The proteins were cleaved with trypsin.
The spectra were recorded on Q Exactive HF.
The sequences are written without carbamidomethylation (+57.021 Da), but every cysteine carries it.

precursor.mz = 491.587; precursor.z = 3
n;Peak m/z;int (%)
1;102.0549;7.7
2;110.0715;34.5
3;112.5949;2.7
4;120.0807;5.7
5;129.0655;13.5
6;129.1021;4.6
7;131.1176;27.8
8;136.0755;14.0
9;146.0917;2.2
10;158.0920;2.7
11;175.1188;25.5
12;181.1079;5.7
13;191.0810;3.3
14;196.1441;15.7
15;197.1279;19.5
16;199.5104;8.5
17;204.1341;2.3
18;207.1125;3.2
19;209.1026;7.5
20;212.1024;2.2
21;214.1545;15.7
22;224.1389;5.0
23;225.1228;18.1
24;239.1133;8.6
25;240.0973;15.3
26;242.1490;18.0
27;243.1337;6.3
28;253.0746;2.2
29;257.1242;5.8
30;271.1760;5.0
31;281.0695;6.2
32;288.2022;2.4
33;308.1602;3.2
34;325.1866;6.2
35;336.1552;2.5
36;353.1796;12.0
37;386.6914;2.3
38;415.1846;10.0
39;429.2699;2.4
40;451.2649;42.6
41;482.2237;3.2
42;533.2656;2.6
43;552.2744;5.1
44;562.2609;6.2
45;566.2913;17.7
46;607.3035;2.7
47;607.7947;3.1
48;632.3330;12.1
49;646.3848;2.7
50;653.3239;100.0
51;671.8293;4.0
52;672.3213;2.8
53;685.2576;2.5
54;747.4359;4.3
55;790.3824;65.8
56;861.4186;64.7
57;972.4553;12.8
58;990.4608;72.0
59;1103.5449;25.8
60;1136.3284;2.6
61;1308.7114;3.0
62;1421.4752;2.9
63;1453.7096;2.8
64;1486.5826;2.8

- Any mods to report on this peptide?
  No, none.

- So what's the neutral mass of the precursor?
  Taking the proton mass 1.00728 off the m/z and then multiplying by 3 gives 1471.739 Da.

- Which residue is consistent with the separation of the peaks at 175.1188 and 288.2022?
  Peak-to-peak difference 113.0834; matches leucine or isoleucine (L/I), residue mass 113.0841.

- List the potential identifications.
  IQQIEAHSDYIR
Reliability: near certain
Also possible: none

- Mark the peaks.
  175.1188 [y1], 288.2022 [y2], 451.2649 [y3], 566.2913 [y4], 653.3239 [y5], 790.3824 [y6], 861.4186 [y7], 990.4608 [y8], 1103.5449 [y9], 552.2744 [y9(2+)], 242.1490 [b2], 158.0920 [y1-NH3], 271.1760 [y2-NH3], 386.6914 [y6-H2O(2+)], 972.4553 [y8-H2O], 607.3035 [y10-H2O(2+)], 607.7947 [y10-NH3(2+)], 224.1389 [b2-H2O], 225.1228 [b2-NH3], 353.1796 [b3-NH3], 214.1545 [a2], 181.1079 [internal-AH-CO], 209.1026 [internal-AH], 243.1337 [internal-IE], 257.1242 [internal-QQ], 102.0549 [immonium E], 110.0715 [immonium H], 136.0755 [immonium Y]

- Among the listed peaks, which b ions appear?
  b2.

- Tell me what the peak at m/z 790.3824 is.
  The ion y6 accounts for m/z 790.3824: the last 6 residues (HSDYIR), charge 1+.